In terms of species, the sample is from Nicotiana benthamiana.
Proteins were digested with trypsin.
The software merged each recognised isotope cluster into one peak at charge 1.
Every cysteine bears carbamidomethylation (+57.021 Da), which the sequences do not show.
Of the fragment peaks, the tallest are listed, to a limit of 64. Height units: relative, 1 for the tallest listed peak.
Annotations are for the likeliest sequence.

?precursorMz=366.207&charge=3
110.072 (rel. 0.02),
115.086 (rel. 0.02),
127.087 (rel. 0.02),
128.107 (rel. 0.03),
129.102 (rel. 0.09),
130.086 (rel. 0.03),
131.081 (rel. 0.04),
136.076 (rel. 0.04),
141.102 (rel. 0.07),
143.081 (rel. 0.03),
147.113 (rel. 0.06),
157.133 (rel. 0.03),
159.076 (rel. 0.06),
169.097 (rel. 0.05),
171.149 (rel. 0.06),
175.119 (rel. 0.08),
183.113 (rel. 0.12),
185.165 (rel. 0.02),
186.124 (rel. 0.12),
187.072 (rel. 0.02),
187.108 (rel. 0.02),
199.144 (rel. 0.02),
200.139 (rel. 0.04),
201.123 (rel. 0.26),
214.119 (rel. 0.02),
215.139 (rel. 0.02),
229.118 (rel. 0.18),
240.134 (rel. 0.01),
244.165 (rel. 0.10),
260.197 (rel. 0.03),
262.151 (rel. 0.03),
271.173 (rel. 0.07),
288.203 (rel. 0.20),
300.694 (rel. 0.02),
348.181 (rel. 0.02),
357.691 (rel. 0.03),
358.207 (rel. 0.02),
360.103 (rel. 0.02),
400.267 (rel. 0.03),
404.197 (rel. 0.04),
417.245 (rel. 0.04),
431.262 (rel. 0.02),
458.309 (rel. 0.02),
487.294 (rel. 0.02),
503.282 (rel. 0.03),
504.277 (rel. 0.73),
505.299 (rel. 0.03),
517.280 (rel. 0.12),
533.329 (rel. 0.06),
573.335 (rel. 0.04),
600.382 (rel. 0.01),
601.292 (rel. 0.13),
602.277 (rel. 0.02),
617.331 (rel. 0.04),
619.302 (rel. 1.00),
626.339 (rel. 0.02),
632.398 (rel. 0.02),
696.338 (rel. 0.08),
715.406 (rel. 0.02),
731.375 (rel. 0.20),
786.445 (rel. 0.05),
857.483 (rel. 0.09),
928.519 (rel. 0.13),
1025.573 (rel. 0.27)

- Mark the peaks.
  175.119 -> y1; 400.267 -> y3; 600.382 -> y5; 300.694 -> y5++; 715.406 -> y6; 358.207 -> y6++; 786.445 -> y7; 857.483 -> y8; 928.519 -> y9; 1025.573 -> y10; 169.097 -> b2; 240.134 -> b3; 141.102 -> a2; 214.119 -> int AAA

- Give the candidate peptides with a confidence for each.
  APAAADSIKPR [0.99]

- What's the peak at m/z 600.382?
  mz=600.382; ion=y5; description=the last 5 residues (SIKPR), charge 1+

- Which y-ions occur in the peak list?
  y1, y3, y5, y6, y7, y8, y9 and y10.

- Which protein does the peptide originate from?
  Acetyl-CoA acetyltransferase, cytosolic 1-like (LOC104212058, A0A1U7UU15, Nicotiana sylvestris), residues 2 to 12 (shared; other genes: 3).

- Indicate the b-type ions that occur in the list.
  b2 and b3.